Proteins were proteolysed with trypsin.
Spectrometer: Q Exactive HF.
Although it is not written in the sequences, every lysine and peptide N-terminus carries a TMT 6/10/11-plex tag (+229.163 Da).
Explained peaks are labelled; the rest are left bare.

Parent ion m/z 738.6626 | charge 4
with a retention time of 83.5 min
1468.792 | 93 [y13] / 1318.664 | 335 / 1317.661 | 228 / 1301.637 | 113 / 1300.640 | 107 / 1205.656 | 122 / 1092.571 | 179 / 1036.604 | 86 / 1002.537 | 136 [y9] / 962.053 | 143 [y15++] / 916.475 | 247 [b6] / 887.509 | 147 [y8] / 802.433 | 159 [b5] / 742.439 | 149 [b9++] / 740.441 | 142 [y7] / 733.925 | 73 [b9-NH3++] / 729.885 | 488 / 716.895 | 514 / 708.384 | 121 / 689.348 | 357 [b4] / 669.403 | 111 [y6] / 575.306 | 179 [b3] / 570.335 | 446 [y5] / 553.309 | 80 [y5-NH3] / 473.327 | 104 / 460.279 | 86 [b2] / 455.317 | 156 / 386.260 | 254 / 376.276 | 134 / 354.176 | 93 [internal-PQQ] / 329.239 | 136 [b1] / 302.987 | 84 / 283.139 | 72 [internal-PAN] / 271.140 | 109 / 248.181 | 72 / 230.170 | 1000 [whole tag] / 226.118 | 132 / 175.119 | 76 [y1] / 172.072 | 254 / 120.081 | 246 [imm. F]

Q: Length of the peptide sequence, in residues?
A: The peptide is 22 residues long.

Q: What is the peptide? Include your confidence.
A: VMDNLNLPKPQQIDFAVPANLR [99%]

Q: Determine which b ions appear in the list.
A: b1, b2, b3, b4, b5, b6 and b9.

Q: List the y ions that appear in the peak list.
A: y1, y5, y6, y7, y8, y9, y13 and y15.